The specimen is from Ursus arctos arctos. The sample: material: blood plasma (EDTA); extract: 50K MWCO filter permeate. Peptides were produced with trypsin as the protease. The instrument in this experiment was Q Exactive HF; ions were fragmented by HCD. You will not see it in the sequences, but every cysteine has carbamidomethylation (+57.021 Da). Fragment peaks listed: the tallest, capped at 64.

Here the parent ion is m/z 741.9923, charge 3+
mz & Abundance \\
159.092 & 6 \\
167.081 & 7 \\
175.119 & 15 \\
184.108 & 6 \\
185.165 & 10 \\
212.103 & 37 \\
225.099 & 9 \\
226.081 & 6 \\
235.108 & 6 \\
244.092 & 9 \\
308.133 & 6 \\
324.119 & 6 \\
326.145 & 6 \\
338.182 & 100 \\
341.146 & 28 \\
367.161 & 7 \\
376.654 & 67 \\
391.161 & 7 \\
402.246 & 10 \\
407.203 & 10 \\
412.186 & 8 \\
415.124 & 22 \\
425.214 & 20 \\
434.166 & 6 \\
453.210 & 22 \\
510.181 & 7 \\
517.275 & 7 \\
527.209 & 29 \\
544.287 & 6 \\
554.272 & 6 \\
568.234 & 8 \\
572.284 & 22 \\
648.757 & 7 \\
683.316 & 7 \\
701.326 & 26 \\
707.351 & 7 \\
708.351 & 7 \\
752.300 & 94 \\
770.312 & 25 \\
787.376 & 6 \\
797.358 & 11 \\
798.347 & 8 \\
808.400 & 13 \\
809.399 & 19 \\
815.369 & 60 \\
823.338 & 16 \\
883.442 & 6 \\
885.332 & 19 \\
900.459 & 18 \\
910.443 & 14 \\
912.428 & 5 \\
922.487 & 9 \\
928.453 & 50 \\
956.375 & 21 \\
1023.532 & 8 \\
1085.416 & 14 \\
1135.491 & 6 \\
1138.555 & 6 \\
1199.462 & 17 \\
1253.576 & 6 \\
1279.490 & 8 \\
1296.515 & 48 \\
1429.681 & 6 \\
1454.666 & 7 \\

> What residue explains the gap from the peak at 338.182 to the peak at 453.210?
Between the peaks lies a gap of 115.028, matching aspartate (D), for which the residue mass is 115.027.

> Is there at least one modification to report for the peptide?
Yes, it has oxidation on W14.

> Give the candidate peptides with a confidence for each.
  HSTVFENLPNEADW(+15.99)DDYR - 0.90

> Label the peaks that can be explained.
imm. W (159.092), y1 (175.119), int. PN-CO (184.108), int. PN (212.103), b2 (225.099), int. EN-H2O (226.081), int. EN (244.092), b3-H2O (308.133), b3 (326.145), y2 (338.182), int. PNE (341.146), y5-H2O²⁺ (376.654), int. FEN (391.161), b4-H2O (407.203), int. PNEA (412.186), b4 (425.214), y6-H2O²⁺ (434.166), y3 (453.210), int. PNEAD (527.209), a5 (544.287), b5-H2O (554.272), y4 (568.234), b5 (572.284), y10²⁺ (648.757), b6-H2O (683.316), b6 (701.326), y5-H2O (752.300), y5 (770.312), a7 (787.376), b7-H2O (797.358), b7-NH3 (798.347), b7 (815.369), y6 (885.332), a8 (900.459), b8-H2O (910.443), b8 (928.453), y7 (956.375), y8 (1085.416), y9 (1199.462), y10-NH3 (1279.490), y10 (1296.515), b13 (1454.666)

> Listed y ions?
y1, y2, y3, y4, y5, y6, y7, y8, y9 and y10.

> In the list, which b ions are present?
b2, b3, b4, b5, b6, b7, b8 and b13.